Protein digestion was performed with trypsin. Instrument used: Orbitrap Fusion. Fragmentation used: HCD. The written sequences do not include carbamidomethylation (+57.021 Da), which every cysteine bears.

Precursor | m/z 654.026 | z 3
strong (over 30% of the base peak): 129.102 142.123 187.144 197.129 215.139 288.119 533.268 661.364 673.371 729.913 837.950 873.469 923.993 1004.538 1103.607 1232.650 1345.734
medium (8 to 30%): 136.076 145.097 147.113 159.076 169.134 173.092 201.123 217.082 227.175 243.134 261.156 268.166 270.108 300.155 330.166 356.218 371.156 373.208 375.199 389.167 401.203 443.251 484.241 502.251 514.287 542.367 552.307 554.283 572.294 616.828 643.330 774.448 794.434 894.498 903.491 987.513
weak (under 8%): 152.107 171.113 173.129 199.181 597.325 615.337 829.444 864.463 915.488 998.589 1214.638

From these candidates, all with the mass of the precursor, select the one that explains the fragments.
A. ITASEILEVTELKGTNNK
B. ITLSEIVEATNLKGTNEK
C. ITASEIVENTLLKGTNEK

ITASEILEVTELKGTNNK, labeled A. In terms of matched b and y ions, the counts are 23 for A, 6 for B and 12 for C.

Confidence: almost certain, 99%
Fragment ions: 187.144 a2, 215.139 b2, 1004.538 y9, 873.469 y16 2+, 197.129 b2-H2O, 1232.650 y11, 533.268 y5, 673.371 y12 2+, 1103.607 y10, 837.950 y15 2+, 1345.734 y12, 923.993 y17 2+, 729.913 y13 2+, 661.364 y6, 288.119 internal ASE, 129.102 y1-H2O, 268.166 b3-H2O, 270.108 internal ASE-H2O, 401.203 internal ASEI, 330.166 internal SEI, 243.134 internal EI, 774.448 y7, 903.491 y8, 217.082 internal SE, 616.828 y11 2+, 389.167 internal TASE, 173.092 internal TA, 484.241 b5-H2O, 502.251 b5, 794.434 y14 2+, 145.097 internal TA-CO, 147.113 y1, 373.208 b4, 552.307 y10 2+, 201.123 internal VT, 356.218 internal EIL, 987.513 y9-NH3, 443.251 internal SEIL, 159.076 internal AS, 261.156 y2, 227.175 internal IL, 375.199 y3, 1214.638 y11-H2O, 915.488 y17-NH3 2+, 173.129 internal VT-CO, 199.181 internal IL-CO, 829.444 y15-NH3 2+, 597.325 b6-H2O, 864.463 y16-H2O 2+, 615.337 b6